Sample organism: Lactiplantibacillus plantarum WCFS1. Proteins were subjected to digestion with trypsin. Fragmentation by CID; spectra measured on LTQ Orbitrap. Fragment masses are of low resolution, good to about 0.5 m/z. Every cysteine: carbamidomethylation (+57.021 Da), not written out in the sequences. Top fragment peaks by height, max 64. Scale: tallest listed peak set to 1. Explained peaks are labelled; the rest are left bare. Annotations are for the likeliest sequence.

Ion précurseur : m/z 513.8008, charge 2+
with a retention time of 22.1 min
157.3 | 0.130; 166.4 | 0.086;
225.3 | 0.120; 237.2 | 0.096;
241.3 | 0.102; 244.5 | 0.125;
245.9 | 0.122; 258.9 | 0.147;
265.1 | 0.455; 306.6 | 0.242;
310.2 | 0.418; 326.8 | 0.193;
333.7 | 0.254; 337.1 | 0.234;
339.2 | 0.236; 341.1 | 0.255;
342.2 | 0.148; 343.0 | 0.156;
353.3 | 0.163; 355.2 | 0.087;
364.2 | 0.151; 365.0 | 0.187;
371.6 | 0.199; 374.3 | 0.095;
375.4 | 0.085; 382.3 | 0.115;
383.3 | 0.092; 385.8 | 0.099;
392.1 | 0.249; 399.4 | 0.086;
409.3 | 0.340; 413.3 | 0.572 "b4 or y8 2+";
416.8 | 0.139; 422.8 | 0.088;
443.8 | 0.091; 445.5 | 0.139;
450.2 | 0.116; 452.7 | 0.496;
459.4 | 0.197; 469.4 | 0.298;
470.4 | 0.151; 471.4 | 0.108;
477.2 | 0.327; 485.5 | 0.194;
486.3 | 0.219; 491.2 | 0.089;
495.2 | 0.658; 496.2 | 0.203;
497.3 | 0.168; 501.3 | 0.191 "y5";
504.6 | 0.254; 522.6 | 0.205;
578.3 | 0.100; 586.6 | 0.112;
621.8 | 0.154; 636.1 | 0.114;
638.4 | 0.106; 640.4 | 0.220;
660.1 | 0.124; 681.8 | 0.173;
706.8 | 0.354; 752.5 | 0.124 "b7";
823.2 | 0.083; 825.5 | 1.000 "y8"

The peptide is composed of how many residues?
Residue count: 10.

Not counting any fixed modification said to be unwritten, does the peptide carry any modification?
No, none.

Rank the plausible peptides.
SNPNLIIAGK (0.98)

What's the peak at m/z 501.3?
m/z 501.3 is assigned as y5, that is, the last 5 residues (IIAGK), charge 1+.

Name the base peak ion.
m/z 825.5 represents y8, namely the last 8 residues (PNLIIAGK), charge 1+.